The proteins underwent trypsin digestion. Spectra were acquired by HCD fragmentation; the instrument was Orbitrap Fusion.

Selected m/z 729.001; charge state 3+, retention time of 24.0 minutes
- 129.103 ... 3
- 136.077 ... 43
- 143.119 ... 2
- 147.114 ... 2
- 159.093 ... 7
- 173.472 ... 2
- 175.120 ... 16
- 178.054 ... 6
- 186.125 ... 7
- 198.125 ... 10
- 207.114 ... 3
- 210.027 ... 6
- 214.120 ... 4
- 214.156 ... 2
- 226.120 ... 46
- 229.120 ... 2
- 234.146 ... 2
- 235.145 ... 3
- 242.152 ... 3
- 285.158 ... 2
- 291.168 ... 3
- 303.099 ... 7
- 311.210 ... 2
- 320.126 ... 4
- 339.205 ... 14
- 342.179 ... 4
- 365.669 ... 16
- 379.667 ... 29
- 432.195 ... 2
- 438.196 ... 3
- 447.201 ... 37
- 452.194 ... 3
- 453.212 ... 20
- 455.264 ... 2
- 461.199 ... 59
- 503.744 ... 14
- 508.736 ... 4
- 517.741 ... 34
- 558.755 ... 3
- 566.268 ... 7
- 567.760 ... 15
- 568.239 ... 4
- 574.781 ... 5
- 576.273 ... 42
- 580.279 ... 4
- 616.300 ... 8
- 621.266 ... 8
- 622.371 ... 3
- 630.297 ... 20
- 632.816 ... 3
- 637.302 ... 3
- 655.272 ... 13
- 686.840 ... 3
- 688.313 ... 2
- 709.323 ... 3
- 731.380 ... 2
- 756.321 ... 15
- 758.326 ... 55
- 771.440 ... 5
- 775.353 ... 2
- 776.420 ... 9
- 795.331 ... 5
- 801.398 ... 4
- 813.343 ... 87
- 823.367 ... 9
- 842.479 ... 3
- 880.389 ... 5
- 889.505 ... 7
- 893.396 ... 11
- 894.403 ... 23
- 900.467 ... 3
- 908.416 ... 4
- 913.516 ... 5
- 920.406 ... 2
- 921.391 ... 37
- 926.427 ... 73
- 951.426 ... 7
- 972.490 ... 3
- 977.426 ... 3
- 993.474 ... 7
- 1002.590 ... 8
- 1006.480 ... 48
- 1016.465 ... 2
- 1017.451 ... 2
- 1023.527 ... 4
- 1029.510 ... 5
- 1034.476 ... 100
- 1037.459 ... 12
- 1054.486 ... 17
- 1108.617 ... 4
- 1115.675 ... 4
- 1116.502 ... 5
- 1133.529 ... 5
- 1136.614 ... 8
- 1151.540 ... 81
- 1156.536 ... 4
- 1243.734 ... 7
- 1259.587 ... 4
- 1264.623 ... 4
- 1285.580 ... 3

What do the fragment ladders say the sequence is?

The precursor ion at m/z 729.001 carries charge 3+, so its neutral mass is 2183.981 Da.

The y-ion series, read from the C-terminus, with a start of 19.018 (water plus a proton):
y1 175.120: +156.102 = R
y3 453.212: +278.092 = maybe D + Y, or F + M, or M + M(+15.99); order not shown
y4 568.239: +115.027 = D
y5 655.272: +87.033 = S
y6 756.321: +101.049 = T
y7 813.343: +57.022 = G
y8 926.427: +113.084 = L/I
y9 1054.486: +128.059 = Q
y10 1151.540: +97.054 = P
y11 1264.623: +113.083 = L/I
The whole peptide (MH+) lies 920.37 above the last y ion, matching residues not identified by this step

The b ladder begins at 1.007 (a proton) and is read from the N-terminus:
b 621.266: +620.259 = residues not identified by this step
b 758.326: +137.060 = H
b 921.391: +163.065 = Y
b 1034.476: +113.085 = L/I
b 1259.587: +225.111 = maybe P + Q; order not shown

Result: (620.259 Da)HYLPQLGTSD(278.092 Da)R, incomplete where a mass is shown. Any L could be I.

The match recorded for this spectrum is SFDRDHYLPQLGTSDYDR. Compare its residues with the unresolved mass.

SFDRD weighs 620.255, for the gap of 620.259.
YD weighs 278.090, for the gap of 278.092.
Its calculated mass is 2183.987 Da, and the precursor gives 2183.981.

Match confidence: near certain, 99%
Annotation:
175.120,y1
453.212,y3
568.239,y4
655.272,y5
756.321,y6
813.343,y7
926.427,y8
1054.486,y9
1151.540,y10
576.273,y10^2+
1264.623,y11
632.816,y11^2+
621.266,b5
758.326,b6
379.667,b6^2+
921.391,b7
461.199,b7^2+
1034.476,b8
517.741,b8^2+
566.268,b9^2+
1259.587,b10
630.297,b10^2+
686.840,b11^2+
795.331,y7-H2O
908.416,y8-H2O
1037.459,y9-NH3
1133.529,y10-H2O
567.760,y10-NH3^2+
452.194,b7-H2O^2+
1016.465,b8-H2O
1017.451,b8-NH3
508.736,b8-H2O^2+
207.114,a2
893.396,a7
1006.480,a8
198.125,int. PQ-CO
214.156,int. QL-CO
226.120,int. PQ
242.152,int. QL
339.205,int. LPQ
136.077,Y immonium